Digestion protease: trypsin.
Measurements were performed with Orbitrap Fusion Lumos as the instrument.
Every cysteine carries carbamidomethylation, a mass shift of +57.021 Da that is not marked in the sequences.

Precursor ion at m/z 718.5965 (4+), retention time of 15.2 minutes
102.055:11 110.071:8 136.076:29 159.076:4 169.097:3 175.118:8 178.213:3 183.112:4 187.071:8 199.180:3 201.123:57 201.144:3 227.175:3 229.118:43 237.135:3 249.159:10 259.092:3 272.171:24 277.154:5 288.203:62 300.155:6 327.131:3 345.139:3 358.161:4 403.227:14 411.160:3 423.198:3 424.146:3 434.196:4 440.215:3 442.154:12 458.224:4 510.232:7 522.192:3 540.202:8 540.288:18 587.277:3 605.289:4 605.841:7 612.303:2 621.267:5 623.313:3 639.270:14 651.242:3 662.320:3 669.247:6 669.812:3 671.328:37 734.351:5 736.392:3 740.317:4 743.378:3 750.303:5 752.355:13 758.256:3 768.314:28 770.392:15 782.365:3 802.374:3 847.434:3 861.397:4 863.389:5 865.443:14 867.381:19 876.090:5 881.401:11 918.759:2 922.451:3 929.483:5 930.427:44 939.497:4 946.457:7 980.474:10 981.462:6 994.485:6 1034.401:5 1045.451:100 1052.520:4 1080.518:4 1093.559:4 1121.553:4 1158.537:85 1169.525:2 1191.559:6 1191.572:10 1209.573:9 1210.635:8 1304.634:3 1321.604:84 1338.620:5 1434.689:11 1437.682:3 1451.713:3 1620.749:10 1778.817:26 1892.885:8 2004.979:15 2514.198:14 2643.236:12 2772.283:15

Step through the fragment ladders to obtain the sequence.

Since the precursor at m/z 718.5965 has charge 4+, its neutral mass is 2870.357 Da.

The y series is read from the C-terminus and starts from water plus a proton (19.018):
y1 175.118: +156.100 = R
y2 288.203: +113.085 = L/I
y3 403.227: +115.024 = D
y4 540.288: +137.061 = H
y5 671.328: +131.040 = M
y6 770.392: +99.064 = V
y7 930.427: +160.035 = C(+57.02)
y8 1045.451: +115.024 = D
y9 1158.537: +113.086 = L/I
y10 1321.604: +163.067 = Y
y11 1434.689: +113.085 = L/I
y? 1620.749: +186.060 = a gap (could be W, or A + D, or E + G, in either order)
y? 1778.817: +158.068 = a gap (could be A + S, or G + T, in either order)
y? 2004.979: +226.162 = a mass that would fit L/I + L/I
y? 2514.198: +509.219 = a gap, not read here
y? 2643.236: +129.038 = E
y? 2772.283: +129.047 = E
Intact peptide (MH+) less the final y ion: 99.08 = V

Stepping through the b ions from the N-terminus, beginning from a proton (1.007):
b2 229.118: +228.111 = a gap (could be D + L/I, or E + V, or M + P, in either order)
b3 358.161: +129.043 = E
b? 768.314: +410.153 = a gap, not read here
b? 867.381: +99.067 = V
b? 980.474: +113.093 = L/I
b? 1093.559: +113.085 = L/I
b? 1437.682: +344.123 = a gap, not read here

So far the sequence reads VEE{410.153}VLL{158.068}{186.060}LYLDCVMHDLR, with masses in place of the unread parts. Any L could be I.

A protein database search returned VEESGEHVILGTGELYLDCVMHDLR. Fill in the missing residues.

410.153 = SGEH (calculated 410.155)
158.068 = GT (calculated 158.069)
186.060 = GE (calculated 186.064)
Its calculated mass is 2870.358 Da, and the precursor gives 2870.357.

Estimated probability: 98%
Matched peaks:
imm E	102.06
imm H	110.07
imm Y	136.08
int(GT)	159.08
y1	175.12
int(GE)	187.07
int(IL-CO)	199.18
a2	201.12
int(IL)	227.18
b2	229.12
int(HV)	237.14
int(LY-CO)	249.16
int(EE)	259.09
int(LY)	277.15
y2	288.20
int(GEL)	300.16
int(GTGE)	345.14
b3	358.16
y3	403.23
int(SGEH)	411.16
int(GEHV)	423.20
b8++	434.20
y4	540.29
y5	671.33
a7	740.32
b7-H2O	750.30
b7	768.31
y6	770.39
y12++	782.37
y13-NH3++	802.37
y14++	861.40
b8	867.38
y15-NH3++	881.40
y7	930.43
y16++	946.46
b9	980.47
y17-NH3++	994.49
y8	1045.45
y18++	1052.52
b10	1093.56
y9	1158.54
y10	1321.60
y11	1434.69
b14	1437.68
y13	1620.75
y15	1778.82
y17	2004.98
y22	2514.20
y23	2643.24
y24	2772.28